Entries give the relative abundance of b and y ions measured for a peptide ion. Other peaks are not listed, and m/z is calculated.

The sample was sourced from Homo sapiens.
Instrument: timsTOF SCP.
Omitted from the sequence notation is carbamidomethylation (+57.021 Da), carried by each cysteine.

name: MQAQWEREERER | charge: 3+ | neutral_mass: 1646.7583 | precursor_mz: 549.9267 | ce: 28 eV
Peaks
260.106, 56 = b2
295.156, 85 = y4^2+
304.162, 68 = y2
331.143, 39 = b3
437.728, 77 = y6^2+
459.202, 66 = b4
595.289, 95 = y8^2+
659.318, 71 = y9^2+
694.837, 100 = y10^2+
718.348, 22 = y5
737.331, 90 = b11^2+
758.866, 94 = y11^2+
774.324, 27 = b6
1059.468, 22 = b8
$$$$

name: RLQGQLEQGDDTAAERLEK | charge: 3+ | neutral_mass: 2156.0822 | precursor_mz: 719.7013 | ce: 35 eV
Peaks
270.192, 36 = b2
276.155, 70 = y2
389.239, 41 = y3
398.251, 58 = b3
408.732, 80 = y7^2+
413.233, 73 = b7^2+
455.272, 27 = b4
459.256, 47 = y8^2+
516.770, 54 = y9^2+
545.341, 61 = y4
563.286, 12 = b10^2+
583.331, 14 = b5
602.794, 85 = y11^2+
620.799, 55 = b11^2+
666.823, 50 = y12^2+
671.323, 100 = b12^2+
674.383, 33 = y5
696.415, 84 = b6
731.344, 44 = y13^2+
745.420, 80 = y6
787.886, 51 = y14^2+
816.457, 54 = y7
825.458, 28 = b7
851.916, 49 = y15^2+
880.427, 58 = y16^2+
917.505, 35 = y8
953.516, 29 = b8
1000.998, 55 = y18^2+
1005.996, 46 = b18^2+
1010.538, 30 = b9
1032.532, 37 = y9
1125.565, 27 = b10
1147.559, 27 = y10
1204.580, 23 = y11
1240.592, 10 = b11
1412.676, 16 = b13
$$$$

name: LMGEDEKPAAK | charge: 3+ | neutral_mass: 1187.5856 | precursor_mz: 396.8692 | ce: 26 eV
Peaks
218.150, 28 = y2
289.187, 26 = y3
379.706, 19 = y7^2+
386.240, 100 = y4
444.227, 21 = y8^2+
472.738, 54 = y9^2+
486.229, 24 = b9^2+
514.335, 24 = y5
538.258, 22 = y10^2+
546.223, 19 = b5
643.377, 8 = y6
758.404, 44 = y7
887.447, 8 = y8
944.468, 17 = y9
$$$$

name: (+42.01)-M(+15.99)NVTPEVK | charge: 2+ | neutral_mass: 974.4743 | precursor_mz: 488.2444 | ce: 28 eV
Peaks
246.181, 34 = y2
304.096, 36 = b2
375.224, 39 = y3
403.165, 32 = b3
472.277, 59 = y4
573.324, 100 = y5
672.393, 50 = y6
786.436, 47 = y7
$$$$

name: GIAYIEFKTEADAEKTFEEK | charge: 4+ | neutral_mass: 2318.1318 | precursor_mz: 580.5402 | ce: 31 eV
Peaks
276.155, 84 = y2
391.208, 86 = y6^2+
405.198, 43 = y3
405.213, 45 = b4
491.248, 58 = y8^2+
518.297, 81 = b5
552.266, 67 = y4
584.280, 94 = y10^2+
648.801, 51 = y11^2+
653.314, 63 = y5
699.325, 80 = y12^2+
763.373, 69 = y13^2+
781.409, 32 = y6
836.907, 70 = y14^2+
901.428, 100 = y15^2+
910.452, 15 = y7
957.970, 37 = y16^2+
981.489, 36 = y8
1039.502, 57 = y17^2+
1167.553, 25 = y10
$$$$

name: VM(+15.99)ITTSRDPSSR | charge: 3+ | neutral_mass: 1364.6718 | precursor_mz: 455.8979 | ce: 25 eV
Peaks
247.111, 42 = b2
446.236, 83 = y4
503.749, 93 = y9^2+
560.291, 100 = y10^2+
561.263, 42 = y5
562.291, 41 = b5
633.809, 64 = y11^2+
$$$$

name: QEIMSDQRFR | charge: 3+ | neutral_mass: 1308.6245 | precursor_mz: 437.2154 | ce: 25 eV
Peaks
303.677, 69 = y4^2+
404.707, 100 = y6^2+
470.227, 94 = y7^2+
526.769, 97 = y8^2+
568.264, 61 = b9^2+
589.265, 75 = b5
591.290, 96 = y9^2+
832.351, 50 = b7
939.447, 26 = y7
$$$$

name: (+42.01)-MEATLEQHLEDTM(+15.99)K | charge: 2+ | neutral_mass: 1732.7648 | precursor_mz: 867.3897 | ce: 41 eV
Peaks
294.148, 88 = y2
303.101, 89 = b2
374.138, 42 = b3
395.196, 100 = y3
475.186, 56 = b4
588.270, 61 = b5
639.265, 89 = y5
717.312, 49 = b6
982.430, 62 = b8
1224.557, 17 = b10
1259.594, 28 = y10
$$$$

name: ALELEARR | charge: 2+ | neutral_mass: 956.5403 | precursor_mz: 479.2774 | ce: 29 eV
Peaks
314.171, 34 = b3
331.220, 36 = y2
402.257, 91 = y3
427.255, 45 = b4
531.300, 63 = y4
556.298, 44 = b5
627.335, 26 = b6
773.426, 100 = y6
783.436, 46 = b7
886.510, 8 = y7
$$$$

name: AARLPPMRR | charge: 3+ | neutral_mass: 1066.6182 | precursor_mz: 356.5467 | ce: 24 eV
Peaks
280.160, 90 = y4^2+
299.183, 72 = b3
328.687, 71 = y5^2+
385.229, 81 = y6^2+
412.267, 79 = b4
462.261, 85 = y3
559.313, 100 = y4
656.366, 48 = y5
737.413, 31 = b7
$$$$

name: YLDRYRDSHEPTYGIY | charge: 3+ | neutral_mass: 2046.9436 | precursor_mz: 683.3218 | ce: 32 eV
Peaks
295.165, 96 = y2
515.250, 70 = y4
548.283, 45 = b4
603.786, 88 = b9^2+
616.298, 86 = y5
668.307, 92 = b10^2+
669.310, 87 = y11^2+
750.841, 58 = y12^2+
767.358, 60 = b12^2+
848.889, 82 = b13^2+
877.400, 67 = b14^2+
933.942, 100 = b15^2+
942.947, 59 = y15^2+
$$$$

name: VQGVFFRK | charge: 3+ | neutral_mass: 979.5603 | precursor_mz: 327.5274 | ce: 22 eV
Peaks
228.134, 73 = b2
303.214, 100 = y2
450.282, 42 = y3
597.351, 54 = y4
753.441, 88 = y6
$$$$

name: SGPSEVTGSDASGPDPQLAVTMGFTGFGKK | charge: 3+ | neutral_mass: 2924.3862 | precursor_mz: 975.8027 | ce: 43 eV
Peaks
242.114, 13 = b3
329.146, 35 = b4
458.188, 100 = b5
536.319, 33 = y5
537.276, 5 = y10^2+
557.257, 50 = b6
622.329, 6 = y12^2+
637.367, 26 = y6
658.304, 49 = b7
715.326, 53 = b8
784.435, 40 = y7
791.427, 56 = y15^2+
802.358, 34 = b9
841.457, 21 = y8
897.466, 17 = y17^2+
917.385, 24 = b10
969.493, 87 = y19^2+
988.422, 6 = b11
1073.545, 44 = y10
1075.454, 31 = b12
1106.041, 69 = y22^2+
1132.475, 12 = b13
1134.552, 20 = y23^2+
1185.076, 48 = y24^2+
1299.131, 6 = y26^2+
1344.555, 29 = b15
$$$$

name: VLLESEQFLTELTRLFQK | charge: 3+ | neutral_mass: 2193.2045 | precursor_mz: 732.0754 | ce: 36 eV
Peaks
275.171, 51 = y2
326.244, 84 = b3
396.740, 46 = y6^2+
422.240, 48 = y3
455.286, 42 = b4
535.324, 30 = y4
762.433, 54 = y12^2+
826.954, 64 = y13^2+
870.470, 64 = y14^2+
934.991, 52 = y15^2+
991.533, 100 = y16^2+
1034.599, 15 = y8
1135.647, 73 = y9
1248.731, 82 = y10
$$$$